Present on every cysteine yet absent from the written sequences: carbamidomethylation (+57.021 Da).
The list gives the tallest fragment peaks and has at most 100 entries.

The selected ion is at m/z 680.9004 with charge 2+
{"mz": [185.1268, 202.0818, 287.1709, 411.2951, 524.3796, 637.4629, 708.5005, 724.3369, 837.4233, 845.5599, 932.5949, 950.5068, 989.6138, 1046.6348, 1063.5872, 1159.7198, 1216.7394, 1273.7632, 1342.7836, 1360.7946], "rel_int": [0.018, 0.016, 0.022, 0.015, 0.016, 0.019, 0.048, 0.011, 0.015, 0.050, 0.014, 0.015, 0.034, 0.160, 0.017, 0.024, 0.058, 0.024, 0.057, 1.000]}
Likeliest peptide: SGGLGGSHALLLLR(+10.01)
Confidence in the match: almost certain
Mods: a heavy SILAC label on R14 | Elemental formula: C53[13C]6H103N15[15N]4O17 | Error: +0.0 ppm | Backbone bonds with an ion: 13 of 13 | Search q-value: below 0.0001 | Source protein: Leucine-rich PPR motif-containing protein, mitochondrial (LRPPRC, P42704) | Position in protein: 115-128 | Neutral mass: 1359.786 Da | Order taken from the database: none
Interpreted peaks:
* 185.1268 = y1
* 411.2951 = y3
* 524.3796 = y4
* 637.4629 = y5
* 708.5005 = y6
* 845.5599 = y7
* 932.5949 = y8
* 989.6138 = y9
* 1046.6348 = y10
* 1159.7198 = y11
* 1216.7394 = y12
* 1273.7632 = y13
* 202.0818 = b3
* 724.3369 = b9
* 837.4233 = b10
* 950.5068 = b11
* 1063.5872 = b12
* 1360.7946 = parent

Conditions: Organism(s): Homo sapiens. The study identifies proteins that interact with PD-1 in Jurkat T cells expressing Twin-Strep-tagged PD-1 after contact with SILAC heavy-labelled Raji B cells, expressing or lacking PD-L1, that present the superantigen SEE. Cells were analysed before stimulation and after 2 min of stimulation, in three independent replicates. Sample details: strain: Jurkat T cells with heavy-labelled Raji B cells; material: PD-1-OST affinity-purified complexes from cell lysate; extract: Strep-Tactin affinity purification. Proteins were proteolysed with trypsin. The mass spectrometer used for acquisition was Orbitrap Fusion Lumos. Where isotope peaks gave a fragment's charge, it was converted to its singly charged m/z.